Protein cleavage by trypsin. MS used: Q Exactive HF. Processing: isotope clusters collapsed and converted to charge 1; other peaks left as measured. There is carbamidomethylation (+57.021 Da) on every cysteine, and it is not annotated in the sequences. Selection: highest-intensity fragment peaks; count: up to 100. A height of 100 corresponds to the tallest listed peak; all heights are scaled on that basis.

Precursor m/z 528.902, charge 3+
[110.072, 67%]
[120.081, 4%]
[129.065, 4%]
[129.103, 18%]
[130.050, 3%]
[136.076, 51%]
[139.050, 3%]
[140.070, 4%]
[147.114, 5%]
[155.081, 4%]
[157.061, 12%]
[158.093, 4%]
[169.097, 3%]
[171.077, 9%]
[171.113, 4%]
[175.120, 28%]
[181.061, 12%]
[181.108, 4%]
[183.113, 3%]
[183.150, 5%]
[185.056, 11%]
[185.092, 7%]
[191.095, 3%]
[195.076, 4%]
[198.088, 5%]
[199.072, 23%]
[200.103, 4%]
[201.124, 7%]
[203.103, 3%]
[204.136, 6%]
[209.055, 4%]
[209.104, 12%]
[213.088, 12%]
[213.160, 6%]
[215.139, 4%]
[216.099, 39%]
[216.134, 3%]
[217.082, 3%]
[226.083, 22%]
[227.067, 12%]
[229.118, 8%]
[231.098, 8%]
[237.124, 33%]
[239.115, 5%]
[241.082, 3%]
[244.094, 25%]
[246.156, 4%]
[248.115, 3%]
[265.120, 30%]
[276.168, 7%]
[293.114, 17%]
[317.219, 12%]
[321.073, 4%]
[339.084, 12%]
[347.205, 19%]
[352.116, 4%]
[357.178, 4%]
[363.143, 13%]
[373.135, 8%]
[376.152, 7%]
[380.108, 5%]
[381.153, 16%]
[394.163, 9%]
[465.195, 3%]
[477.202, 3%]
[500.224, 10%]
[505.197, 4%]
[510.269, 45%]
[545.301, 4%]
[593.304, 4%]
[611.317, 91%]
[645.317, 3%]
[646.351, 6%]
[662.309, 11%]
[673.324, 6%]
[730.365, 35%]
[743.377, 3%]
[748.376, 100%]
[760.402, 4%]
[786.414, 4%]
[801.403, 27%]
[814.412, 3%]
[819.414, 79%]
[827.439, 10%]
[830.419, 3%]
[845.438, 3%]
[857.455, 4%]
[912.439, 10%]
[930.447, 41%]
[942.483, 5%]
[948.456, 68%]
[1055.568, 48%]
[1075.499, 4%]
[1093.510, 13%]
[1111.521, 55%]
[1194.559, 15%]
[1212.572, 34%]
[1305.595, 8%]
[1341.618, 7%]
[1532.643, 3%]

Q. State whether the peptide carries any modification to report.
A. No, none to report.

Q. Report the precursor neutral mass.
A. 1583.684 Da, found by subtracting 1.00728 from the m/z and multiplying the difference by 3.

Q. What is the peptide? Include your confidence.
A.
1. NEETYEAHTYATR	99%

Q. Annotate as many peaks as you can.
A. 748.376 = y6 | 611.317 = y5 | 819.414 = y7 | 948.456 = y8 | 110.072 = immonium H | 1111.521 = y9 | 136.076 = immonium Y | 510.269 = y4 | 930.447 = y8-H2O | 216.099 = a2 | 730.365 = y6-H2O | 1212.572 = y10 | 237.124 = TY-CO internal | 265.120 = TY internal | 175.120 = y1 | 801.403 = y7-H2O | 244.094 = b2 | 226.083 = b2-H2O | 347.205 = y3 | 293.114 = YE internal | 1194.559 = y10-H2O | 1093.510 = y9-H2O | 227.067 = b2-NH3 | 209.104 = AH internal | 213.088 = ET-H2O internal | 662.309 = y11-H2O(2+) | 394.163 = ETY internal | 373.135 = b3 | 231.098 = ET internal | 376.152 = ETY-H2O internal | 1341.618 = y11 | 276.168 = y2 | 239.115 = HT internal | 158.093 = y1-NH3 | 181.108 = AH-CO internal | 593.304 = y5-H2O | 203.103 = ET-CO internal

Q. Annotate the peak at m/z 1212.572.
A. m/z 1212.572 is due to y10, that is, the last 10 residues (TYEAHTYATR), charge 1+.